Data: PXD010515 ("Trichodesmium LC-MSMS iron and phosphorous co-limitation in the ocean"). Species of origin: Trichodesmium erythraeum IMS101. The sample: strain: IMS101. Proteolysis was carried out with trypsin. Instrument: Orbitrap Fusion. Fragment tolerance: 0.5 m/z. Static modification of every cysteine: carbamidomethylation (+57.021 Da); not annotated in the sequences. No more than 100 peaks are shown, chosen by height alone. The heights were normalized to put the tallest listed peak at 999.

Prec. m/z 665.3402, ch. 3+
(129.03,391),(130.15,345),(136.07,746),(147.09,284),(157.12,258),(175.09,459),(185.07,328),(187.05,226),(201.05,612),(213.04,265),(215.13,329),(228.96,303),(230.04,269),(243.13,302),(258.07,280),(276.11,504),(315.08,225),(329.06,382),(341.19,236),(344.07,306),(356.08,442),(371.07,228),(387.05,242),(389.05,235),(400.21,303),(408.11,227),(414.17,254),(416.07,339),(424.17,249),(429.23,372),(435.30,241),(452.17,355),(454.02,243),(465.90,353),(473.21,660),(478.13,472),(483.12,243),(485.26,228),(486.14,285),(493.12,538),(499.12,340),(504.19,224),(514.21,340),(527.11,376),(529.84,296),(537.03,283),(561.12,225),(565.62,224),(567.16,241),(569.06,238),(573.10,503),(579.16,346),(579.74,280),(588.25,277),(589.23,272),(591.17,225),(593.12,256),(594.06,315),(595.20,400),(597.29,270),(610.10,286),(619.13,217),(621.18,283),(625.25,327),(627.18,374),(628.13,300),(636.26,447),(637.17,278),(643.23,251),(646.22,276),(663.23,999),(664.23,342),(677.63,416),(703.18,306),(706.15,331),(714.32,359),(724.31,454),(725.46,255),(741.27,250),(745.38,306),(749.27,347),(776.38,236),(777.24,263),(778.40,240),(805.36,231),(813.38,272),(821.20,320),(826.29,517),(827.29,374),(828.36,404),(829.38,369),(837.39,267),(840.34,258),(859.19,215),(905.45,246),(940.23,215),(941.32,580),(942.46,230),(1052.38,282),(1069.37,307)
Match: LANTLVELAENYGQTTEK (99%)
Mods: none; Calculated mass: 1993.0004 Da; Precursor mass error: -0.8 ppm; Explained intensity: 25%; Cleavages seen: 11 of 17; From protein: Cyclic nucleotide-binding protein (Tery_1037, Q117B5); Location: 151-168; Organism: Trichodesmium erythraeum
Labelled peaks:
- 129.03: y1-H2O
- 136.07: imm(Y)
- 147.09: y1
- 157.12: a2
- 185.07: b2
- 258.07: y2-H2O
- 276.11: y2
- 400.21: b4
- 478.13: y4
- 588.25: y5-H2O
- 627.18: y11++
- 646.22: y6-NH3
- 663.23: y6
- 664.23: y6 13C
- 741.27: b7 or y13++
- 826.29: y7
- 837.39: b8-NH3
- 905.45: y16++
- 940.23: y8
- 941.32: y17++
- 1069.37: y9